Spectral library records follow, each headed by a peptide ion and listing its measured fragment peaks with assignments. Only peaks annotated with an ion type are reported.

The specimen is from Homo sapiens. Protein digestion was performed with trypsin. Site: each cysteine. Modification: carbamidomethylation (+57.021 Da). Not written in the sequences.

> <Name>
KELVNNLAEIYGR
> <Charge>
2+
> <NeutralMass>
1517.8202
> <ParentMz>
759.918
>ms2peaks
> 136.076 65 [imm. Y]
> 175.119 28 [y1]
> 240.134 16 [b2-H2O]
> 708.365 18 [y6]
> 821.440 17 [y7]
> 935.497 33 [y8]
> 1049.526 100 [y9]
> 1148.604 24 [y10]
> 1261.694 27 [y11]
> 1390.734 12 [y12]
END
Reliability: 0.99

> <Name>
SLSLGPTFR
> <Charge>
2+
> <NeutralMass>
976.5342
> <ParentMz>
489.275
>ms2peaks
> 120.081 21 [imm. F]
> 173.128 95 [a2]
> 175.119 10 [y1]
> 201.123 29 [b2]
> 270.145 14 [b3-H2O]
> 288.155 9 [b3]
> 305.160 3 [y2-NH3]
> 503.261 3 [y4-NH3]
> 520.288 19 [y4]
> 560.283 5 [y5-NH3]
> 577.308 69 [y5]
> 690.392 26 [y6]
> 759.417 3 [y7-H2O]
> 777.423 100 [y7]
END
Reliability: 0.99

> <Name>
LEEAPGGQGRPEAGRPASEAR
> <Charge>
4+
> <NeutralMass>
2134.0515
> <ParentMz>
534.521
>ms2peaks
> 155.082 2 [int(PG)]
> 175.119 5 [y1]
> 215.139 16 [a2]
> 243.134 14 [b2]
> 246.156 9 [y2]
> 259.092 2 [int(EE)]
> 372.176 5 [b3]
> 630.321 8 [y6]
> 914.485 8 [y9]
> 1140.575 4 [y11]
> 1521.750 4 [y15-NH3]
> 1578.775 10 [y16-NH3]
> 1595.799 10 [y16]
> 1675.827 27 [y17-NH3]
> 1692.852 100 [y17]
> 1746.865 3 [y18-NH3]
> 1763.889 35 [y18]
> 1874.922 9 [y19-H2O]
> 1892.932 75 [y19]
> 2021.975 30 [y20]
END
Reliability: 0.99

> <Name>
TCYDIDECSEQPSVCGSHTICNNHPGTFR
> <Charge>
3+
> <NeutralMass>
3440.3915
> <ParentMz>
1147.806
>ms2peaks
> 136.076 14 [imm. Y]
> 175.120 7 [y1]
> 234.091 10 [a2]
> 262.085 49 [b2]
> 425.148 7 [b3]
> 439.129 10 [int(CYD)]
> 540.174 30 [b4]
> 577.311 52 [y5]
> 714.369 9 [y6]
> 879.369 9 [y15 2+]
> 1011.964 8 [y18-H2O 2+]
> 1012.451 12 [y18-NH3 2+]
> 1102.487 18 [y9]
> 1149.514 9 [y20 2+]
> 1184.529 8 [y21-NH3 2+]
> 1193.040 20 [y21 2+]
> 1215.570 9 [y10]
> 1273.039 15 [y22 2+]
> 1316.617 17 [y11]
> 1337.570 8 [y23 2+]
> 1386.581 8 [y24-NH3 2+]
> 1509.136 19 [y26 2+]
> 1757.746 14 [y15]
> 2040.909 100 [y18]
> 2150.942 47 [y19-H2O]
> 2527.057 12 [y22-H2O]
> 2789.145 74 [y24]
> 2902.251 18 [y25]
> 3180.325 39 [y27]
END
Reliability: 0.99

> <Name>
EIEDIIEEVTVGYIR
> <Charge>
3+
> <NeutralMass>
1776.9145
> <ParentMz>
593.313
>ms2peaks
> 136.076 6 [imm. Y]
> 173.128 18 [int(VT-CO)]
> 175.119 18 [y1]
> 201.124 14 [int(VT)]
> 215.139 21 [a2]
> 225.123 11 [b2-H2O]
> 243.134 11 [b2]
> 245.078 11 [int(ED)]
> 259.090 6 [int(EE)]
> 358.162 9 [int(IED)]
> 372.177 9 [b3]
> 451.265 6 [y3]
> 469.193 20 [b4-H2O]
> 471.242 8 [int(IEDI)]
> 487.203 16 [b4]
> 508.287 98 [y4]
> 572.295 10 [a5]
> 582.276 14 [b5-H2O]
> 600.285 31 [b5]
> 607.355 48 [y5]
> 695.367 6 [b6-H2O]
> 708.401 100 [y6]
> 807.464 12 [y7]
> 936.507 12 [y8]
> 1065.553 8 [y9]
END
Reliability: 0.99

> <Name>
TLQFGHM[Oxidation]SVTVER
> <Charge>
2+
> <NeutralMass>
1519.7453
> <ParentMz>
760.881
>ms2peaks
> 175.118 7 [y1]
> 187.144 12 [a2]
> 215.139 6 [b2]
> 304.162 3 [y2]
> 343.197 6 [b3]
> 504.277 4 [y4]
> 684.347 4 [b6]
> 690.378 7 [y6]
> 773.414 11 [y7-CH4SO]
> 837.407 6 [y7]
> 910.476 3 [y8-CH4SO]
> 967.492 3 [y9-CH4SO]
> 974.482 4 [y8]
> 1031.505 6 [y9]
> 1114.562 17 [y10-CH4SO]
> 1178.557 15 [y10]
> 1242.624 11 [y11-CH4SO]
> 1289.604 20 [y11-NH3]
> 1306.626 9 [y11]
> 1520.748 100 [prec]
END
Reliability: 0.99